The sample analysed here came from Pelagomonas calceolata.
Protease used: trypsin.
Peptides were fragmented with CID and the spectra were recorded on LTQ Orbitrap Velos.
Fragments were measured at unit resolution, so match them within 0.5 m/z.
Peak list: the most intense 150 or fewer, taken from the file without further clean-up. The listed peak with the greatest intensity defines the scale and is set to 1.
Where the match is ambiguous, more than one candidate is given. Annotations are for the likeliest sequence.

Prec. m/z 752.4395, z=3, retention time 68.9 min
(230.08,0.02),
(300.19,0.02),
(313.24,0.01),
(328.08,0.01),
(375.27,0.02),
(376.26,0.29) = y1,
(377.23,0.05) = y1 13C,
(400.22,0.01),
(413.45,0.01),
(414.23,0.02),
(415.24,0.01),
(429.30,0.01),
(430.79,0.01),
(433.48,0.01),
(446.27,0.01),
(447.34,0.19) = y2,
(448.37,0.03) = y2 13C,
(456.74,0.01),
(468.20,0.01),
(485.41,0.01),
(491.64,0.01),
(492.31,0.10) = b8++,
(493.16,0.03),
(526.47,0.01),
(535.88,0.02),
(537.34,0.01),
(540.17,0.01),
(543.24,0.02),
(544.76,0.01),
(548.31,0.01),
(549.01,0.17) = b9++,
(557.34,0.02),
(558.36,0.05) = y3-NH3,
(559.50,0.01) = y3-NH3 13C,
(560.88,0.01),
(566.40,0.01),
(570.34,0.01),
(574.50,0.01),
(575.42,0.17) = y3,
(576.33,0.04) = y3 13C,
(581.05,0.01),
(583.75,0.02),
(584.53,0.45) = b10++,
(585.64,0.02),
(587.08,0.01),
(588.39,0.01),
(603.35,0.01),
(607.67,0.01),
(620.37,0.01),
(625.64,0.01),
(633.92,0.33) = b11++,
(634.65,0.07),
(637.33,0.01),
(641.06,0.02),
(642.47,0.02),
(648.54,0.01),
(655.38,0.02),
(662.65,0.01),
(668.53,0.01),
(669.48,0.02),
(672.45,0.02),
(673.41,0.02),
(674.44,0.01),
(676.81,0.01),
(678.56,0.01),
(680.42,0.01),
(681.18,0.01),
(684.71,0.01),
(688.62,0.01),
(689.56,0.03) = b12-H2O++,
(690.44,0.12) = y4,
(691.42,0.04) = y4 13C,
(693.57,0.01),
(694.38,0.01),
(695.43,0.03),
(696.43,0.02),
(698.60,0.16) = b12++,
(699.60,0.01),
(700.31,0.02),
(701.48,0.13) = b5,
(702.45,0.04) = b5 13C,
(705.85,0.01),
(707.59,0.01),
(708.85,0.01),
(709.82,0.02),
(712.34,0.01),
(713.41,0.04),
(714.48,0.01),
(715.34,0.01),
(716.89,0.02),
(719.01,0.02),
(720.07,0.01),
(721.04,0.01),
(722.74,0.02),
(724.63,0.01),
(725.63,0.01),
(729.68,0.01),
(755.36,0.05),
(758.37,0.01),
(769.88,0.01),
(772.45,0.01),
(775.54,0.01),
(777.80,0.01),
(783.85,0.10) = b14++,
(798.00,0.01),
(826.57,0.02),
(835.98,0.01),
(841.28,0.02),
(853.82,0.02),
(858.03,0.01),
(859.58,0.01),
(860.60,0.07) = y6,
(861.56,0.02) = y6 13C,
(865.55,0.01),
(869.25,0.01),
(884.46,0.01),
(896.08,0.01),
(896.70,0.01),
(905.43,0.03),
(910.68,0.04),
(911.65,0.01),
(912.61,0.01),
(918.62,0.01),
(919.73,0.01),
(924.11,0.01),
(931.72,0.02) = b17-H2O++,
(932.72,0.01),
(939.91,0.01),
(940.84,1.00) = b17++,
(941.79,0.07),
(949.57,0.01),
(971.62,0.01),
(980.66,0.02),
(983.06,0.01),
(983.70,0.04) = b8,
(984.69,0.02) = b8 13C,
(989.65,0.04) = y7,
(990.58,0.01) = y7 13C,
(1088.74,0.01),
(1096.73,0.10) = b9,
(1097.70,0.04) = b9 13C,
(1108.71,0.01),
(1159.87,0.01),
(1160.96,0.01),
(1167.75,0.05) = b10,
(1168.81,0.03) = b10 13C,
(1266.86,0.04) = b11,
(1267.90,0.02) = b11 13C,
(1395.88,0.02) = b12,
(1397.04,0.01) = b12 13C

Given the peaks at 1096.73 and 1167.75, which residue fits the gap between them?
The residue matching the gap of 71.02 is alanine (A), residue mass 71.04.

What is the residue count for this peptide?
Its length is 18 residues.

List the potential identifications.
[+229.1629]-GLSTLPNAIAVELGDQAK[+229.1629]
Confidence in the match: near certain